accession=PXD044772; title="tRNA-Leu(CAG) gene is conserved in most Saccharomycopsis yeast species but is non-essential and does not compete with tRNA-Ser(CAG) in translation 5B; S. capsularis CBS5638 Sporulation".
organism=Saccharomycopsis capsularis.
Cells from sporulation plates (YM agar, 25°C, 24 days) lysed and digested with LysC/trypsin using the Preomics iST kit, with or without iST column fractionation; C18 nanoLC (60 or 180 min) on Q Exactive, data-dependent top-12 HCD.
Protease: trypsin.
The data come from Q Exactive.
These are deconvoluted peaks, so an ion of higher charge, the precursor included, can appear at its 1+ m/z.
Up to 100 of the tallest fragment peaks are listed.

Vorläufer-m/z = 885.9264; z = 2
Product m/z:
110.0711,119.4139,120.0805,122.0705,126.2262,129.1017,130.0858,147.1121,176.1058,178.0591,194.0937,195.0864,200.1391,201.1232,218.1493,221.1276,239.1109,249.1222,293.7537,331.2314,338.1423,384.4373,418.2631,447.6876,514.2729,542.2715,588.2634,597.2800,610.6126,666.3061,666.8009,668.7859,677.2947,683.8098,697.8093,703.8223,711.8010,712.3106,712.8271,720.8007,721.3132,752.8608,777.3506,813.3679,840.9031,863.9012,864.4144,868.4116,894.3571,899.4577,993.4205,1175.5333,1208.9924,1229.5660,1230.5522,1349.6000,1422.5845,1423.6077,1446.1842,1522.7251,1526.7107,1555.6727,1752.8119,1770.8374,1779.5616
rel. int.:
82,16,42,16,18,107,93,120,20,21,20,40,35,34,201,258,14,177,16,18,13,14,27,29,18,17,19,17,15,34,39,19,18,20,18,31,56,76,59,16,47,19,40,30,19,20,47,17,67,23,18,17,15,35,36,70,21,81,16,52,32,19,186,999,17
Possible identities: {"TFVGHTNDVLSC[Carbamidomethyl]SIAK + a sodium ion in place of a proton (+21.982 Da) (site open)": "90%"}
What each peak is:
H immonium 110.07
F immonium 120.08
y1-H2O 129.10
y1-NH3 130.09
y1 147.11
int(GH) 195.09
y2-H2O 200.14
y2-NH3 201.12
y2 218.15
a2 221.13
int(HT) 239.11
b2 249.12
y3 331.23
y4 418.26
b8++ 447.69
a5 514.27
b5 542.27
b11++ 597.28
b12-NH3++ 668.79
b12++ 677.29
y12++ 683.81
y13-NH3++ 703.82
b13-H2O++ 711.80
b13++ 720.80
y14-H2O++ 752.86
b14++ 777.35
b8 894.36
b9 993.42
b11-H2O 1175.53
y11 1229.57
y12-NH3 1349.60
b13-H2O 1422.58
y14 1522.73
p 1770.84